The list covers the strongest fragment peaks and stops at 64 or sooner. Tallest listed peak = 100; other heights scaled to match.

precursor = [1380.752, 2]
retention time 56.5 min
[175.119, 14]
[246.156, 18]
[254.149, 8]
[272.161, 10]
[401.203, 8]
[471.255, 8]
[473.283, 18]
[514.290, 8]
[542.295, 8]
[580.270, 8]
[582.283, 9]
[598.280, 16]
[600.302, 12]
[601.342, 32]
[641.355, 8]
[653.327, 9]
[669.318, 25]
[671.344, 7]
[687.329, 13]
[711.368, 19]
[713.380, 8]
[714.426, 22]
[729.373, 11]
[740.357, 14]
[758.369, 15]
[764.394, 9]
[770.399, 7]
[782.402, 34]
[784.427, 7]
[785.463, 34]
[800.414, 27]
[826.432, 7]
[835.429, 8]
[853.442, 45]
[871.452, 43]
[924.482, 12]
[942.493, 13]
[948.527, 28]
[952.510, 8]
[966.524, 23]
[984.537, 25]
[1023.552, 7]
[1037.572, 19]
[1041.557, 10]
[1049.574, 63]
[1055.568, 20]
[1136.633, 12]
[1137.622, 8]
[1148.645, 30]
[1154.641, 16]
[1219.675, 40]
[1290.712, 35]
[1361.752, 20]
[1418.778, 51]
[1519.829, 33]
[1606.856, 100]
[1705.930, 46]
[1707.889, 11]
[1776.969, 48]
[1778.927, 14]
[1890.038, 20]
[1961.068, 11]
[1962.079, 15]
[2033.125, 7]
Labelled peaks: y1+ = 175.119; y2+ = 246.156; y4+ = 473.283; y5+ = 601.342; y6+ = 714.426; y7+ = 785.463; y8+ = 948.527; y9+ = 1049.574; y10+ = 1148.645; y11+ = 1219.675; y12+ = 1290.712; y13+ = 1361.752; y14+ = 1418.778; y15+ = 1519.829; y16+ = 1606.856; y17+ = 1705.930; y18+ = 1776.969; y19+ = 1890.038; y20+ = 1961.068; b3+ = 272.161; b5+ = 514.290; b8+ = 729.373; b9+ = 800.414; b10+ = 871.452; b11+ = 984.537; b12+ = 1055.568; b13+ = 1154.641; b3-H2O+ = 254.149; b8-H2O+ = 711.368; b9-H2O+ = 782.402; b10-H2O+ = 853.442; b11-H2O+ = 966.524; b12-H2O+ = 1037.572; b13-H2O+ = 1136.633; int ASLE = 401.203; y20+ M+1 = 1962.079
ID: IASLEGGTAALAVSTGAAAVTYAIQNIAR
Certainty: 99%
PTMs: none | Formula: C120H202N34O40 | Calculated monoisotopic mass: 2759.4818 Da | Share of listed intensity explained: 78% | Bond coverage: 22 of 28 | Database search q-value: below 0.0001 | Species: Akkermansia muciniphila | Neutral mass: 2759.489 Da

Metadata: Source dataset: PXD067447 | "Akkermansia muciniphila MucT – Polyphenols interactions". Sampled organism(s): Akkermansia muciniphila ATCC BAA-835. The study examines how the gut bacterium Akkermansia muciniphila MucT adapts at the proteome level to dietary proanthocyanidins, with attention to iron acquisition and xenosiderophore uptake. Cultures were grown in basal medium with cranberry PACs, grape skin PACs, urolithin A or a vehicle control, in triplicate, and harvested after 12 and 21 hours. The sample: strain: MucT (ATCC BAA-835); material: cells; medium: basal medium; treatment: vehicle control; time: 21 h. The digest was prepared with trypsin. How were the spectra acquired? On Orbitrap Exploris 480, using HCD.